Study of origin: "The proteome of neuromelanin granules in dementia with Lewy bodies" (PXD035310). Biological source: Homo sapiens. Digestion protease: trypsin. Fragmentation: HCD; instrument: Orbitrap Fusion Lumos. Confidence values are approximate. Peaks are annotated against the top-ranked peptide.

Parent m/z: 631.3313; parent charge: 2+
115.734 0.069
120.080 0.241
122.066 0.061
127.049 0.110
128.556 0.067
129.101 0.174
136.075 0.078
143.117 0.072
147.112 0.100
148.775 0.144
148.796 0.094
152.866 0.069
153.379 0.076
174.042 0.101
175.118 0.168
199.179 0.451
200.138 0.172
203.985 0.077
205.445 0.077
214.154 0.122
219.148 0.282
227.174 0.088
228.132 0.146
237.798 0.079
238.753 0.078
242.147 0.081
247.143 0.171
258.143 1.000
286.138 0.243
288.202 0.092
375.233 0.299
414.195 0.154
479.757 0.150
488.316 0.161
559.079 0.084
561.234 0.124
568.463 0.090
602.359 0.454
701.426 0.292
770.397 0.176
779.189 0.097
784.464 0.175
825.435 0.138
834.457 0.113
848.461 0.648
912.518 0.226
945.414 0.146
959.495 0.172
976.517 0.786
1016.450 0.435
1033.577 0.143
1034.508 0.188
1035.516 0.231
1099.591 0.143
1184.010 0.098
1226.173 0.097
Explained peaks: 175.118 y1 | 288.202 y2 | 375.233 y3 | 488.316 y4 | 602.359 y5 | 701.426 y6 | 848.461 y7 | 976.517 y8 | 286.138 b2 | 414.195 b3 | 561.234 b4 | 784.464 y7-CH4SO | 912.518 y8-CH4SO | 959.495 y8-NH3 | 479.757 y8-H2O(2+) | 258.143 a2 | 200.138 int. NI-CO | 214.154 int. LQ-CO | 228.132 int. NI | 242.147 int. LQ
Best candidate: [Carbamidomethyl]-DLQM[Oxidation]VNISLR
Conf.: favoured
Alternative assignments: D[Carbamidomethyl]LQM[Oxidation]VNISLR [outside chance]
Observed mass: 1260.648 Da